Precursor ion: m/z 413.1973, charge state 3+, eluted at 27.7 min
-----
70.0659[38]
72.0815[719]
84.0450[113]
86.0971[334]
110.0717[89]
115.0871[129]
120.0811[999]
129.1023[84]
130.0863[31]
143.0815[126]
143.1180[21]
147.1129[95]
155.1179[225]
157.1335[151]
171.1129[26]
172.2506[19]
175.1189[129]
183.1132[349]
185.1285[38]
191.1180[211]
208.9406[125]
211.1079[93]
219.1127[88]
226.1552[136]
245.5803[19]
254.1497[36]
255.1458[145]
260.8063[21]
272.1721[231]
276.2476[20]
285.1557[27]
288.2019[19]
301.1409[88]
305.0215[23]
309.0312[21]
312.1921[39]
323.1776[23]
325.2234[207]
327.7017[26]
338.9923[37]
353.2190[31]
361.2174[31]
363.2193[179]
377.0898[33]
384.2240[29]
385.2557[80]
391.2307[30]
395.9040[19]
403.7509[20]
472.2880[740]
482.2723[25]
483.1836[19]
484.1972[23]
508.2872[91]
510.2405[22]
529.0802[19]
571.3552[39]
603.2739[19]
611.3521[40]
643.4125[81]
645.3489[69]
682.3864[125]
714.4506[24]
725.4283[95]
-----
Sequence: FAAACEHFVSR
Estimated probability: 0.95
Alternatives: nothing close
Mods: none
Chemical formula: C55H80N16O15S
Bond coverage: 5 of 10
Measured neutral mass: 1236.570 Da
Fragment matches: 72.0815 imm V, 84.0450 imm E-H2O, 110.0717 imm H, 120.0811 imm F, 175.1189 y1, 191.1180 a2, 219.1127 b2, 323.1776 y5++, 361.2174 y3, 508.2872 y4, 510.2405 y9++, 645.3489 y5

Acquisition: The digestion used trypsin. Acquisition: HCD on Q Exactive HF.